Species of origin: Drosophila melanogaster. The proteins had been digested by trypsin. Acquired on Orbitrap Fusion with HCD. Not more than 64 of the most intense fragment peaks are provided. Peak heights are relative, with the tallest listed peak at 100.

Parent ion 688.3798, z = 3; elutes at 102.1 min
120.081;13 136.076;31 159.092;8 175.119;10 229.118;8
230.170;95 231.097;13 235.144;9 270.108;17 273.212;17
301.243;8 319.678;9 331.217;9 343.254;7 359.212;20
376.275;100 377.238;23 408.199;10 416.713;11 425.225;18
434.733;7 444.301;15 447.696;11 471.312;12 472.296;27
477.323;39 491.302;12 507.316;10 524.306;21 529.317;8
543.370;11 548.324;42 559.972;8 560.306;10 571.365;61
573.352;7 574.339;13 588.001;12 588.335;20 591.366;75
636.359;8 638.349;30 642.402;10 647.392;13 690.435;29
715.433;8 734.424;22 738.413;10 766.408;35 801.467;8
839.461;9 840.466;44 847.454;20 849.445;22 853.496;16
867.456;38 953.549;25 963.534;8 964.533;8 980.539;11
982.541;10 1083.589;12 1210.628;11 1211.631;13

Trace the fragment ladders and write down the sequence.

The precursor at m/z 688.3798 with charge 3+ has a neutral mass of 2062.118 Da.

From a start of water plus a proton (19.018), the y ions read from the C-terminal end:
y1 376.275: +357.257 = K(+229.16)
y2 477.323: +101.048 = T
y3 591.366: +114.043 = N
y4 690.435: +99.069 = V
y5 853.496: +163.061 = Y
y6 982.541: +129.045 = E
y7 1083.589: +101.048 = T
MH+ exceeds the last y ion by 979.54, corresponding to a stretch that the mass alone does not identify

Take a proton (1.007) as the start and read the b series from the N-terminus:
b1 377.238: +376.231 = F with the terminal +229.16
b2 524.306: +147.068 = F
b3 638.349: +114.043 = N
b4 766.408: +128.059 = Q
b5 867.456: +101.048 = T
b6 980.539: +113.083 = L/I
b8 1210.628: +230.089 = a gap, perhaps E + T, or M + V

The matching sequence is [TMT6plex]-FFNQTITEYVNTK[TMT6plex], which has a calculated mass of 2062.114 Da. Telling L from I takes more than these masses.

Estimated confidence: 0.99
Explained peaks: y1 (376.275); y2 (477.323); y3 (591.366); y4 (690.435); y5 (853.496); y6 (982.541); y7 (1083.589); b1 (377.238); b2 (524.306); b3 (638.349); b4 (766.408); b5 (867.456); b6 (980.539); b8 (1210.628); y3-H2O (573.352); y3-NH3 (574.339); y6-H2O (964.533); b5-H2O (849.445); a4 (738.413); a5 (839.461); int TE (231.097); immonium F (120.081); immonium Y (136.076); tag ion (230.170); b8 isotope (1211.631)